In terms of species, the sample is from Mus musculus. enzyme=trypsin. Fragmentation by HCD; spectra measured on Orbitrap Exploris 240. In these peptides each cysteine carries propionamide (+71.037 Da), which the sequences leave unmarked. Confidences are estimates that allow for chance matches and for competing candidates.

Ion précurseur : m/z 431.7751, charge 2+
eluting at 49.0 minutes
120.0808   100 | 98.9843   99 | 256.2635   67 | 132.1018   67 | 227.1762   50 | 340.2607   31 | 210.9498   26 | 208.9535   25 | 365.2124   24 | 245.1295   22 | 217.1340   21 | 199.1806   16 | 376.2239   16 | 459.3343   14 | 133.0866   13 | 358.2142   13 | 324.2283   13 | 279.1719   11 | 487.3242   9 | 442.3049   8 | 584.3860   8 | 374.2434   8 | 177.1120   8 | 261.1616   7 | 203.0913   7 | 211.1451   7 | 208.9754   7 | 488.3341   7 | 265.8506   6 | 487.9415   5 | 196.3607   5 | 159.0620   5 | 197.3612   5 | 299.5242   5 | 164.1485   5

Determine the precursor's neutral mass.
Multiplying (m/z − 1.00728) by 2 gives a neutral mass of 861.536 Da.

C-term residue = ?
That is leucine or isoleucine (L/I).

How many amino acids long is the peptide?
Number of residues: 7.

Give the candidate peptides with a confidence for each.
LLLFPFL - 0.95

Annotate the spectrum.
immonium F at 120.08; y1 at 132.10; a2 at 199.18; internal FP-CO at 217.13; b2 at 227.18; internal FP at 245.13; y2-H2O at 261.16; y2 at 279.17; b3 at 340.26; y3-H2O at 358.21; internal LLF at 374.24; y3 at 376.22; a4 at 459.33; b4 at 487.32; b5 at 584.39